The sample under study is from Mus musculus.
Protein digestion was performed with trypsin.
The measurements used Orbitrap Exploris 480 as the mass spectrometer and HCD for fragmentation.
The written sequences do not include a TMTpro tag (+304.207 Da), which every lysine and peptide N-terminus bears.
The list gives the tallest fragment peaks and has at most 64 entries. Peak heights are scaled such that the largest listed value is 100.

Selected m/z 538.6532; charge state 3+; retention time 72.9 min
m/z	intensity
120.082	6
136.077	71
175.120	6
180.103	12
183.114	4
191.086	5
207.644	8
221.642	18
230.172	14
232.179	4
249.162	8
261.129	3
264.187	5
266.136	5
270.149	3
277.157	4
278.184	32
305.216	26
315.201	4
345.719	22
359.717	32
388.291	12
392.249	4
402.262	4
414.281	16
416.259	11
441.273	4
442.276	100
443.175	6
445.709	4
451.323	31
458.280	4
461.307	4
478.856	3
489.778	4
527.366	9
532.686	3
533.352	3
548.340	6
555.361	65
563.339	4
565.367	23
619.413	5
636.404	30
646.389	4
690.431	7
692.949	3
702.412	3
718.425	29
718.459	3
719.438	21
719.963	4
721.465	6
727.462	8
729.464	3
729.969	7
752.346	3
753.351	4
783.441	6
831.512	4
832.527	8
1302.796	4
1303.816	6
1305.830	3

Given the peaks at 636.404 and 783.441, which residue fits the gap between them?
The gap equals 147.037 and corresponds to methionine (M) with oxidation, which has a residue mass of 147.035.

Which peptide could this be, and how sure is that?
HLYLM(ox)ANK
Estimated confidence: 99%
Competing matches: nothing close

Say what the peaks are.
b1 442.28
immonium Y 136.08
b2 555.36
b2++ 278.18
b3++ 359.72
y1 451.32
y3 636.40
b3 718.43
cleaved tag 305.22
y2 565.37
y4-CH4SO 719.44
b1++ 221.64
a1 414.28
b4++ 416.26
a2 527.37
y5-CH4SO 832.53
int(LY-CO) 249.16
a3 690.43
y4 783.44
y2-NH3 548.34
b5++ 489.78
int(LY) 277.16
b4 831.51
int(LM(ox)) 261.13